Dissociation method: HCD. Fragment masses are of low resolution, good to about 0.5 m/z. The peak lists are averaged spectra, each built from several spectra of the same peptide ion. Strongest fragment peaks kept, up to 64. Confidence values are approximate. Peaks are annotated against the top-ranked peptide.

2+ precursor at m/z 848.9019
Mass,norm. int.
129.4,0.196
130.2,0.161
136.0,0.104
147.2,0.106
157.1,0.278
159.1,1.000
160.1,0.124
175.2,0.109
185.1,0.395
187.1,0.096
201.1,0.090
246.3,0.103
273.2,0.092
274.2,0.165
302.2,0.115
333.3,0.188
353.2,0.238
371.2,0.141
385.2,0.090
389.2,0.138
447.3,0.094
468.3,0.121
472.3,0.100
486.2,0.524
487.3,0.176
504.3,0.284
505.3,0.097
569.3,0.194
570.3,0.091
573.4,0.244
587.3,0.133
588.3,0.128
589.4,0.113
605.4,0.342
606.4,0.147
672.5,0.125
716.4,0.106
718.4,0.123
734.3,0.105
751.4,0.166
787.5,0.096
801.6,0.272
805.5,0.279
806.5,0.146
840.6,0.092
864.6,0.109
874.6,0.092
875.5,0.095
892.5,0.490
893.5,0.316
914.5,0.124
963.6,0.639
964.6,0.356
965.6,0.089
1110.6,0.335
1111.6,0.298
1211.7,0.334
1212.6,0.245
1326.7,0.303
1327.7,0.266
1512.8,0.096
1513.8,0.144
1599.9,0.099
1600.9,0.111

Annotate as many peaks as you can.
  147.2 y1 +K
  333.3 y2 +W
  447.3 y3 +N
  504.3 y4 +G
  605.4 y5 +T
  718.4 y6 +L
  805.5 y7 +S
  892.5 y8 +S
  963.6 y9 +A
  1110.6 y10 +F
  1211.7 y11 +T
  1326.7 y12 +D
  1512.8 y13 +W
  1599.9 y14 +S
  185.1 b2 +PS
  371.2 b3 +W
  486.2 b4 +D
  587.3 b5 +T
  734.3 b6 +F
  875.5 y8-NH3
  353.2 b3-H2O
  468.3 b4-H2O
  569.3 b5-H2O
  716.4 b6-H2O
  157.1 a2
  159.1 immonium W
  505.3 y4 M+1
  570.3 b5-H2O M+1
  606.4 y5 M+1
  806.5 y7 M+1
  893.5 y8 M+1
  964.6 y9 M+1
  1111.6 y10 M+1
  1212.6 y11 M+1
  1327.7 y12 M+1
  1600.9 y14 M+1

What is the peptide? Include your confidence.
PSWDTFASSLTGNWK
Confidence in the match: very strong, 99%

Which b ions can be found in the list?
b2, b3, b4, b5 and b6.

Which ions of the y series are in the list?
y1, y2, y3, y4, y5, y6, y7, y8, y9, y10, y11, y12, y13 and y14.